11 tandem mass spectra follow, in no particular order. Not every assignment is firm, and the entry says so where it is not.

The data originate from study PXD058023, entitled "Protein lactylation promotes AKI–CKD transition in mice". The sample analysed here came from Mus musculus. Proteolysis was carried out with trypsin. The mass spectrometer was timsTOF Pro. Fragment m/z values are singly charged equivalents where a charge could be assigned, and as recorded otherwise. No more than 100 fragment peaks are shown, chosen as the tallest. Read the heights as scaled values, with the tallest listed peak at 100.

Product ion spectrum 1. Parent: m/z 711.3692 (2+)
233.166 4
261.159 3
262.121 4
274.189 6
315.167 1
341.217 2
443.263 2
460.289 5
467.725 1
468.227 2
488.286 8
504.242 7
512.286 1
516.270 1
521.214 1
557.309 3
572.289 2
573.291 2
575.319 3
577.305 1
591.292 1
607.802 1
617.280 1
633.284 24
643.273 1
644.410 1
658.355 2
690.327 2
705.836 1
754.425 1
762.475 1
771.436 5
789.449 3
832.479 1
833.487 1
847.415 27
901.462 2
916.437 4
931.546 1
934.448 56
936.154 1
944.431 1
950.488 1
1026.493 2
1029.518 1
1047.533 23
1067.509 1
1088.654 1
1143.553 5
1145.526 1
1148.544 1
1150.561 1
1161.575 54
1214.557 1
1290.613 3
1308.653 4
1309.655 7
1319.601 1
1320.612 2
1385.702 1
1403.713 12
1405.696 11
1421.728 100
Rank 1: LFNLSK(+86.04)EDDVR
Probability: 0.90
PTMs: hydroxyisobutyrylation on K6
From protein: Small ribosomal subunit protein eS6 (Rps6, P62754)
Location: 144-154
Taxon: Mus musculus
Peak labels: a2 at 233.166 | b2 at 261.159 | FN internal at 262.121 | y2 at 274.189 | NLS internal at 315.167 | a4 at 460.289 | y7++ at 467.725 | b4 at 488.286 | y4 at 504.242 | b5-H2O at 557.309 | y9-H2O++ at 572.289 | b5 at 575.319 | y5 at 633.284 | b6-H2O at 771.436 | b6 at 789.449 | y6 at 847.415 | b7-NH3 at 901.462 | y7-H2O at 916.437 | y7 at 934.448 | y8-H2O at 1029.518 | y8 at 1047.533 | b9 at 1148.544 | y9 at 1161.575 | y10 at 1308.653 | prec at 1421.728

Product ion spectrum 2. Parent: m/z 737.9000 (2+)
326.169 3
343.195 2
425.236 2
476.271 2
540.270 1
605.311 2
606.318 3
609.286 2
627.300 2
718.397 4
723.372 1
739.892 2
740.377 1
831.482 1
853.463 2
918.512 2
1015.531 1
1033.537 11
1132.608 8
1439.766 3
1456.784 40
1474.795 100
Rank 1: QK(+86.04)VDSLLESLEK
Probability: 0.90
PTMs: hydroxyisobutyrylation on K2
From protein: Heterogeneous nuclear ribonucleoproteins C1/C2 (Hnrnpc, Q9Z204)
Location: 206-217
Taxon: Mus musculus
Peak labels: b2-NH3 at 326.169 | b2 at 343.195 | b3-NH3 at 425.236 | y4 at 476.271 | b4-NH3 at 540.270 | y5 at 605.311 | b5-NH3 at 627.300 | y6 at 718.397 | b6-NH3 at 740.377 | y7 at 831.482 | b7-NH3 at 853.463 | y8 at 918.512 | y9-H2O at 1015.531 | y9 at 1033.537 | y10 at 1132.608 | prec at 1474.795

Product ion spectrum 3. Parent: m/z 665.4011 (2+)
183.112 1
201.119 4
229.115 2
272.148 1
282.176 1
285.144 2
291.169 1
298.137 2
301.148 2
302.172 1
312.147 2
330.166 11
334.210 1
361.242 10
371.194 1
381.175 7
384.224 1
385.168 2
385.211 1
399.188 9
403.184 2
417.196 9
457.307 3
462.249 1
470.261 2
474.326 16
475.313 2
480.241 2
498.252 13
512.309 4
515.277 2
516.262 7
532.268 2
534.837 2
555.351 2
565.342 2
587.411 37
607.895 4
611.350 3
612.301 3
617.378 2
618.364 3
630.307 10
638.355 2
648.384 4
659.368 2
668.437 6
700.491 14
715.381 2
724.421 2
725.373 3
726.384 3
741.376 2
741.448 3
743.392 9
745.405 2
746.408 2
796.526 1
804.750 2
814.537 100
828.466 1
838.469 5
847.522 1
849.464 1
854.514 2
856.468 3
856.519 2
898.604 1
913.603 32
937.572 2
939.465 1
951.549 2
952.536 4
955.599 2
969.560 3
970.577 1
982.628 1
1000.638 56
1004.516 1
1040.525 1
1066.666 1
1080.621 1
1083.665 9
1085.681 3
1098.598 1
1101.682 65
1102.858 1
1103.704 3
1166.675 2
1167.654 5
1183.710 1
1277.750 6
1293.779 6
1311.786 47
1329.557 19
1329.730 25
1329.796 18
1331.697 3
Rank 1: DLTSVNILLK(+86.04)K
Probability: 0.90
PTMs: hydroxyisobutyrylation on K10
Peak labels: b2 at 229.115 | SVN internal at 301.148 | a3 at 302.172 | b3 at 330.166 | y2 at 361.242 | b4-H2O at 399.188 | b4 at 417.196 | y7++ at 457.307 | y3 at 474.326 | b5-H2O at 498.252 | b5 at 516.262 | y4 at 587.411 | y10++ at 607.895 | b6-H2O at 612.301 | b6 at 630.307 | y5 at 700.491 | b7-H2O at 725.373 | b7 at 743.392 | y6 at 814.537 | b8-H2O at 838.469 | b8 at 856.468 | y7 at 913.603 | b9-H2O at 951.549 | b9-NH3 at 952.536 | b9 at 969.560 | y8-H2O at 982.628 | y8 at 1000.638 | y9-H2O at 1083.665 | y9 at 1101.682 | b10-NH3 at 1166.675 | prec at 1329.796

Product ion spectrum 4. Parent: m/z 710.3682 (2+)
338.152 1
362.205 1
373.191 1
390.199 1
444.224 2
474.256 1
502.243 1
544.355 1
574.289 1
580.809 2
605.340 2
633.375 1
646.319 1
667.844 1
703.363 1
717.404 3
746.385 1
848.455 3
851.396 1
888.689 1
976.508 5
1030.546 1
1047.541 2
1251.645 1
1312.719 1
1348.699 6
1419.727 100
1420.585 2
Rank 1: APGFAQMLK(+86.04)DGAK
Probability: 0.90
PTMs: hydroxyisobutyrylation on K9
Peak labels: b4 at 373.191 | y4 at 390.199 | b5 at 444.224 | y6 at 717.404 | y7 at 848.455 | y8 at 976.508 | b9 at 1030.546 | y9 at 1047.541 | y11 at 1251.645 | y12 at 1348.699 | prec at 1419.727

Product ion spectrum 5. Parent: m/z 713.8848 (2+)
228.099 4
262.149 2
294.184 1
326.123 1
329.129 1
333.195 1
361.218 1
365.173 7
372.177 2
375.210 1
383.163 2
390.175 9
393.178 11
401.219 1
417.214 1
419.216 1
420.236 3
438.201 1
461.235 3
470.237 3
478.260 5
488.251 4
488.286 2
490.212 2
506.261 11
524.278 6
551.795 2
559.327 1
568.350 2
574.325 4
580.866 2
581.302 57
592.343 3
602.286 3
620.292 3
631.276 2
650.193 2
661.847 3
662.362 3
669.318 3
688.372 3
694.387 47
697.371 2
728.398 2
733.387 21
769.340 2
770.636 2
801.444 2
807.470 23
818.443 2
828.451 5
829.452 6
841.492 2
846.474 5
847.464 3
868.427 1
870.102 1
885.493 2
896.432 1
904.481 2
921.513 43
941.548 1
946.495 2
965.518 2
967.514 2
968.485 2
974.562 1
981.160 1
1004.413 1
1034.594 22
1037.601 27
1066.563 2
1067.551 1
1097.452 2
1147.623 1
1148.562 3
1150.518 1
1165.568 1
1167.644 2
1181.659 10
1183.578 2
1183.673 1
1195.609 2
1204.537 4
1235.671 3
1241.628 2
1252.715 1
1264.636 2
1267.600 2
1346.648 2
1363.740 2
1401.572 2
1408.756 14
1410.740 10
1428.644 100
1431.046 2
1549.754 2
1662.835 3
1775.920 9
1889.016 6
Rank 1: SSAFLNLIGYVSR
Probability: 0.99
PTMs: none
From protein: Biliverdin reductase A (Blvra, Q9CY64)
Location: 32-44
Taxon: Mus musculus
Peak labels: b3-H2O at 228.099 | y2 at 262.149 | y3 at 361.218 | b4 at 393.178 | b5-H2O at 488.251 | FLNL internal at 488.286 | b5 at 506.261 | y4 at 524.278 | y5 at 581.302 | b6-H2O at 602.286 | b6 at 620.292 | y12-NH3++ at 661.847 | y6 at 694.387 | b7 at 733.387 | y7 at 807.470 | b8-H2O at 828.451 | b8-NH3 at 829.452 | b8 at 846.474 | b9-H2O at 885.493 | y8-NH3 at 904.481 | y8 at 921.513 | y9 at 1034.594 | b10 at 1066.563 | b11-H2O at 1147.623 | y10 at 1181.659 | y11-NH3 at 1235.671 | y11 at 1252.715

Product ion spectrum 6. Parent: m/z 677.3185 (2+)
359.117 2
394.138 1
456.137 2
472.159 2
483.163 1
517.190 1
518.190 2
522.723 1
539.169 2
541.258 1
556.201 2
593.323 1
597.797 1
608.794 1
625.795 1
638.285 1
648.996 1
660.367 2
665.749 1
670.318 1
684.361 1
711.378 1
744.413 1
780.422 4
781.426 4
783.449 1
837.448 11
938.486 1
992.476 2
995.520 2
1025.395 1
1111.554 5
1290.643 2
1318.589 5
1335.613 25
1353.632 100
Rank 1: QDDGTGPEK(+86.04)IAH
Probability: 0.40
Alternatives: another sequence or form, probability 0.60
Peak labels: b3 at 359.117 | b5 at 517.190 | b6-H2O at 556.201 | y6 at 780.422 | y7 at 837.448 | y8 at 938.486 | y9 at 995.520 | prec at 1353.632

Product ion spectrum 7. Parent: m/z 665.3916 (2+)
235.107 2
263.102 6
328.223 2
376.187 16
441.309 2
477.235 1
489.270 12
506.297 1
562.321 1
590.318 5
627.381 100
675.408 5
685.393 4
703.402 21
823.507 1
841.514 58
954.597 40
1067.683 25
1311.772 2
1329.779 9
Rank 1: DFLLK(+86.04)PELLR
Probability: 0.40
Alternatives: another sequence or form, probability 0.60
Peak labels: a2 at 235.107 | b2 at 263.102 | LK(+86.04) internal at 328.223 | b3 at 376.187 | LLK(+86.04) internal at 441.309 | b4 at 489.270 | y5 at 627.381 | a5 at 675.408 | b5-H2O at 685.393 | b5 at 703.402 | y6-H2O at 823.507 | y6 at 841.514 | y7 at 954.597 | y8 at 1067.683 | prec at 1329.779

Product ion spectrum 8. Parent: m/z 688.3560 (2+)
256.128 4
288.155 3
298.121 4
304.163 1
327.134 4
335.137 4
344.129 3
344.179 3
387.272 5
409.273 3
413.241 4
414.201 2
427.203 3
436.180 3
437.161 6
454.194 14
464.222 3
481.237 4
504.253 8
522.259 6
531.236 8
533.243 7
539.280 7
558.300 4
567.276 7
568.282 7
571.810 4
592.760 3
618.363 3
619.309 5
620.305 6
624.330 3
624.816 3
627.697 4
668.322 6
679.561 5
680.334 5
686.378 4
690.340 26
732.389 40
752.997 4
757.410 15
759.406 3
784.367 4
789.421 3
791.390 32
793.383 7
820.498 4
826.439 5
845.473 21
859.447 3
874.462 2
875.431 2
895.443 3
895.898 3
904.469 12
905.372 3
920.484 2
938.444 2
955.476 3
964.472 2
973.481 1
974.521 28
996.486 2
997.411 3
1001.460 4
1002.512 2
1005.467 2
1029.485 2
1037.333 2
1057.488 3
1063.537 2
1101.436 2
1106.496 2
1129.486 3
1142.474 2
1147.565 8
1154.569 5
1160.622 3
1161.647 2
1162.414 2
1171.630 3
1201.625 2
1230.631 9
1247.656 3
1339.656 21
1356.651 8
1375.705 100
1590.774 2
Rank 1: GASK(+58.01)EILSEVER
Probability: 0.75
Alternatives: another sequence or form, probability 0.25
Peak labels: y2 at 304.163 | b5 at 531.236 | y9-H2O++ at 571.810 | y5 at 619.309 | y10++ at 624.330 | y6 at 732.389 | b7 at 757.410 | b8-H2O at 826.439 | y7 at 845.473 | b9-H2O at 955.476 | b9 at 973.481 | y8 at 974.521 | y9 at 1160.622 | y10-NH3 at 1230.631 | y10 at 1247.656 | prec at 1375.705

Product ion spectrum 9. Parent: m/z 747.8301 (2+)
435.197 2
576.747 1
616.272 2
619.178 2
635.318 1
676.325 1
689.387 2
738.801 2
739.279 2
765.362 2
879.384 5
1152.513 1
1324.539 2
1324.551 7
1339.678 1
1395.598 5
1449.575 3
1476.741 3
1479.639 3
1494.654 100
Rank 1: VAGDC(+57.02)LDEK(+72.02)QC(+57.02)K
Probability: 0.90
PTMs: carbamidomethylation on C5, lactylation on K9 and carbamidomethylation on C11
From protein: Leucine-rich repeat-containing protein 59 (Lrrc59, Q922Q8)
Location: 127-138
Taxon: Mus musculus
Peak labels: y3 at 435.197 | y8++ at 576.747 | b6 at 616.272 | y4 at 635.318 | y6 at 879.384 | y8 at 1152.513 | y10 at 1324.551 | y11 at 1395.598 | prec at 1494.654

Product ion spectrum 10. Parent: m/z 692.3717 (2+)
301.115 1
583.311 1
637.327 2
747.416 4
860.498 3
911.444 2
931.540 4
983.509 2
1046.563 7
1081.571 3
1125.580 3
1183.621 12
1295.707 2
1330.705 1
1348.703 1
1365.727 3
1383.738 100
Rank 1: SLHDALC(+57.02)VVK(+86.04)R
Probability: 0.85
Alternatives: another sequence or form, probability 0.15
PTMs: carbamidomethylation on C7 and hydroxyisobutyrylation on K10
Peak labels: y9-H2O++ at 583.311 | b6 at 637.327 | y5 at 747.416 | y6 at 860.498 | y7 at 931.540 | y8 at 1046.563 | y9 at 1183.621 | prec at 1383.738

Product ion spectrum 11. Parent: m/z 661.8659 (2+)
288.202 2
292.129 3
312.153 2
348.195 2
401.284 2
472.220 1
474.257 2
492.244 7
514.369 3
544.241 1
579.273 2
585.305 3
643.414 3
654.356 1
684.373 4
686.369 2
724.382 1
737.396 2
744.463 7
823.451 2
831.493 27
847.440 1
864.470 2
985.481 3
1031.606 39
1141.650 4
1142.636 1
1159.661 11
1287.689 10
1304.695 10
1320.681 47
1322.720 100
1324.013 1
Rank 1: YQK(+72.02)STELLIR
Probability: 0.90
PTMs: lactylation on K3
Peak labels: y2 at 288.202 | b2 at 292.129 | y3 at 401.284 | b3 at 492.244 | y4 at 514.369 | b4 at 579.273 | y5 at 643.414 | y6 at 744.463 | y7 at 831.493 | y8 at 1031.606 | y9-H2O at 1141.650 | y9-NH3 at 1142.636 | y9 at 1159.661 | prec at 1322.720